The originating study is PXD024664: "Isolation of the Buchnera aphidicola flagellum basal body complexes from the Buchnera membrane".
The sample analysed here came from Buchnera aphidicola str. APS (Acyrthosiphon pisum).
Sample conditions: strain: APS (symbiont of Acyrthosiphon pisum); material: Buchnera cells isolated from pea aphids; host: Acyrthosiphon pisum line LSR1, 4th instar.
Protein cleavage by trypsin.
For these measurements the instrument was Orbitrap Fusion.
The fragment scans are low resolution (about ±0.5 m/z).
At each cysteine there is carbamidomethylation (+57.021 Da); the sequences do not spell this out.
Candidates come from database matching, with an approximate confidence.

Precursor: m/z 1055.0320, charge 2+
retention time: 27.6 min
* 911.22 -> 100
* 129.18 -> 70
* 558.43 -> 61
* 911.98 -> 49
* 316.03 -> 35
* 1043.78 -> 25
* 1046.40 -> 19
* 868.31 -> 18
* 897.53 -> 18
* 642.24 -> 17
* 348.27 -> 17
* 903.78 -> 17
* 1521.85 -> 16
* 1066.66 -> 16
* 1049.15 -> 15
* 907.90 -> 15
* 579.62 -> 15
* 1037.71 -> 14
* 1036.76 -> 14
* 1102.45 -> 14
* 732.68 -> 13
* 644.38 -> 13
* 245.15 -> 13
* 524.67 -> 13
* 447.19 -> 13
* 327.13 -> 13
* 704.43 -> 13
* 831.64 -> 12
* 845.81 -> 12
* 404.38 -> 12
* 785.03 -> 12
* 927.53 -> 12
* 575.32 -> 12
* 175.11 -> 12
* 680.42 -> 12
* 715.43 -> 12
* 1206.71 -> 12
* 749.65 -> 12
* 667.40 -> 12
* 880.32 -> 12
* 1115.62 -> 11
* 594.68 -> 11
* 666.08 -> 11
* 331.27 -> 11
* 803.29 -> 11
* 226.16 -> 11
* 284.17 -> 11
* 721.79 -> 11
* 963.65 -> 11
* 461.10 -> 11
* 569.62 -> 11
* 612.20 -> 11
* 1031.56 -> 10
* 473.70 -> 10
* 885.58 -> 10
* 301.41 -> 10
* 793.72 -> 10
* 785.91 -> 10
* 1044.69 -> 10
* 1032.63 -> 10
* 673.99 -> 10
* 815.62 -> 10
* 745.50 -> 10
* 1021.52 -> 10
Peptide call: ISDMINTKYPDTATPINSK (almost certain, 99%)
Chemical formula: C91H149N23O32S
Monoisotopic mass: 2108.0460 Da
Backbone bonds with an ion: 7 of 18
Neutral mass: 2108.049 Da
Order not shown by the fragments: I1-D3, I5-K8, P10-D11, T12-T14, P15-I16, N17-K19
Fragment assignments: y1-H2O+ 129.18; b3+ 316.03; y3-NH3+ 331.27; y3+ 348.27; b4+ 447.19; y5+ 558.43; y8+ 831.64; b8-H2O+ 885.58; y16++ 897.53; b8+ 903.78; y10+ 1043.78; y10+ 13C 1044.69; precursor-H2O++ 1046.40; b9+ 1066.66; y11+ 1206.71